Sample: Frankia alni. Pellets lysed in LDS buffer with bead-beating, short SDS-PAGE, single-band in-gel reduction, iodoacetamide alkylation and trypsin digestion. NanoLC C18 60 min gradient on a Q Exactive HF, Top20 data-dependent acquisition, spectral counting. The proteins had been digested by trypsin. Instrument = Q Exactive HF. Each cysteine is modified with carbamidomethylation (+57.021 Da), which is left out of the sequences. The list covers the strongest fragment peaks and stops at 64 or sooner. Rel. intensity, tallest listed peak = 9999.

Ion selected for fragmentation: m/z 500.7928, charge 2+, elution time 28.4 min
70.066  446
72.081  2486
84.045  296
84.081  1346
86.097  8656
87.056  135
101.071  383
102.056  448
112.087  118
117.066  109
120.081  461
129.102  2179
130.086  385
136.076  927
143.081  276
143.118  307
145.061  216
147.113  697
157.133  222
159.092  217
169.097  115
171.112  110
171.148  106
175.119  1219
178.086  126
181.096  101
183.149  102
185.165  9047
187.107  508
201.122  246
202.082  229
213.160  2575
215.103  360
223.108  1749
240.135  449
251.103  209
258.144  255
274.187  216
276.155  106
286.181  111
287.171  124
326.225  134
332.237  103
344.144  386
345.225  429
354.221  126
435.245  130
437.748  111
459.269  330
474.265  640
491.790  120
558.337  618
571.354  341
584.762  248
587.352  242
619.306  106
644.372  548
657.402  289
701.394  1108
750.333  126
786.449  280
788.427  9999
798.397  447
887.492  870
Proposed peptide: IVSGGIEAVR
ID confidence: 99%
Monoisotopic mass: 999.5713 Da
Protein's organism: Frankia alni
Neutral mass: 999.571 Da
What each peak is:
72.081	imm. V
84.045	imm. E-H2O
86.097	imm. L/I
102.056	imm. E
112.087	imm. R-NH3
117.066	int. SG-CO
143.118	int. GI-CO
145.061	int. SG
169.097	int. VS-H2O
171.112	int. GI
175.119	y1
185.165	a2
187.107	int. VS
202.082	int. SGG
213.160	b2
274.187	y2
345.225	y3
435.245	y9-H2O 2+
474.265	y4
491.790	p-H2O 2+
587.352	y5
644.372	y6
701.394	y7
788.427	y8
887.492	y9